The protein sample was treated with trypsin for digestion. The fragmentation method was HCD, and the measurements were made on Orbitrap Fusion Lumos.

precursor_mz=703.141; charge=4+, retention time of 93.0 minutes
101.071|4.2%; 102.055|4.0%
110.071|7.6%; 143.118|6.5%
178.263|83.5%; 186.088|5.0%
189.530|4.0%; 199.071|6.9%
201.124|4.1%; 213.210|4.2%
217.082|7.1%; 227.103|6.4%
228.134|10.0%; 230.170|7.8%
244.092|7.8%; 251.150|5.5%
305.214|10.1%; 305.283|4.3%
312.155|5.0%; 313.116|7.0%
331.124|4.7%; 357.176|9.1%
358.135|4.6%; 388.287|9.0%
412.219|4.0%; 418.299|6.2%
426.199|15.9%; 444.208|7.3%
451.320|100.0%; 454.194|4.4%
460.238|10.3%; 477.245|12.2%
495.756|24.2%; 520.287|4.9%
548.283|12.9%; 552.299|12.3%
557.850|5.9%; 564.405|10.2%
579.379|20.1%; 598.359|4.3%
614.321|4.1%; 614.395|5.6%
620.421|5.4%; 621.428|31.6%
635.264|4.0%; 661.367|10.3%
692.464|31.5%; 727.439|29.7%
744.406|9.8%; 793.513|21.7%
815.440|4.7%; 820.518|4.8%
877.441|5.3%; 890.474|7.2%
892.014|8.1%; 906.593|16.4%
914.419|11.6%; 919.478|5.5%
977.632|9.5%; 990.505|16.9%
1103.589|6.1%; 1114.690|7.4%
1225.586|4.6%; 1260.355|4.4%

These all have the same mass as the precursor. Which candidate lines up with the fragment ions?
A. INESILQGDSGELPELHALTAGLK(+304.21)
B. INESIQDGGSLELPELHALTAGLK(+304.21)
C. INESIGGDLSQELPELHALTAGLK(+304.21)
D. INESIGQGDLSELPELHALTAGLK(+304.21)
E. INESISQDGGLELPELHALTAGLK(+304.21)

INESIGQGDLSELPELHALTAGLK(+304.21) (D).

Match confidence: firm
Labelled peaks:
451.320 → y1
564.405 → y2
621.428 → y3
692.464 → y4
793.513 → y5
906.593 → y6
977.632 → y7
1114.690 → y8
557.850 → y8^2
614.395 → y9^2
727.439 → y11^2
892.014 → y14^2
228.134 → b2
357.176 → b3
444.208 → b4
614.321 → b6
914.419 → b9
426.199 → b4-H2O
1225.586 → b12-H2O
186.088 → internal GQ
199.071 → internal ES-H2O
201.124 → internal SI
217.082 → internal ES
227.103 → internal PE
244.092 → internal NE
251.150 → internal LH
313.116 → internal NES-H2O
331.124 → internal NES
358.135 → internal GQGD
477.245 → internal PELH
548.283 → internal PELHA
661.367 → internal PELHAL
101.071 → imm. Q
102.055 → imm. E
110.071 → imm. H
305.214 → whole tag